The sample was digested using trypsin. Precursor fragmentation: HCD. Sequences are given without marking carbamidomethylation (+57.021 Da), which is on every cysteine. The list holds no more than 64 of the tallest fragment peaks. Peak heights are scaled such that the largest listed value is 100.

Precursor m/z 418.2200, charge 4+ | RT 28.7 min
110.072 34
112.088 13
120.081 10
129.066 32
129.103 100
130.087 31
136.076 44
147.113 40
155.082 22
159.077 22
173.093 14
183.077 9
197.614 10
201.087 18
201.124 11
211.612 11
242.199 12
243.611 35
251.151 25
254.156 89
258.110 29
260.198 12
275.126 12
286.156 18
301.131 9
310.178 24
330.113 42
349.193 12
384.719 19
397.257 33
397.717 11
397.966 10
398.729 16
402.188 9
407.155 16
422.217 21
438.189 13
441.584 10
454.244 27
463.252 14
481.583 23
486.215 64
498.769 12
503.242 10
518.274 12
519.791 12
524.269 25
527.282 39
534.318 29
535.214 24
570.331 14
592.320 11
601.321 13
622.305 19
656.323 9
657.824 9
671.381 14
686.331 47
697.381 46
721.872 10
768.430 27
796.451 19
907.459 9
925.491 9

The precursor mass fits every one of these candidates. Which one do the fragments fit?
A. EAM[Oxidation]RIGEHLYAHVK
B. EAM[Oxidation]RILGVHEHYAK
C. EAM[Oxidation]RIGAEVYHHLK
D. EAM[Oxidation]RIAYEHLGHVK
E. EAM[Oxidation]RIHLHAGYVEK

C: EAM[Oxidation]RIGAEVYHHLK.

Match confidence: high, 99%
What each peak is: {"y1+": 147.11, "y2+": 260.20, "y3+": 397.26, "y4+": 534.32, "y5+": 697.38, "y5++": 349.19, "y6+": 796.45, "y6++": 398.73, "y7+": 925.49, "y7++": 463.25, "y8++": 498.77, "y9++": 527.28, "y11+++": 441.58, "b2+": 201.09, "y1-H2O+": 129.10, "y1-NH3+": 130.09, "y7-H2O++": 454.24, "y9-H2O++": 518.27, "b2-H2O+": 183.08, "b3-H2O+": 330.11, "b4-H2O+": 486.22, "b4-H2O++": 243.61, "b6-H2O+": 656.32, "a2+": 173.09, "GA internal": 129.07, "HL internal": 251.15, "GAE internal": 258.11, "HH internal": 275.13, "YH internal": 301.13, "YHH internal": 438.19, "Imm-H": 110.07, "Imm-R-NH3": 112.09, "Imm-Y": 136.08}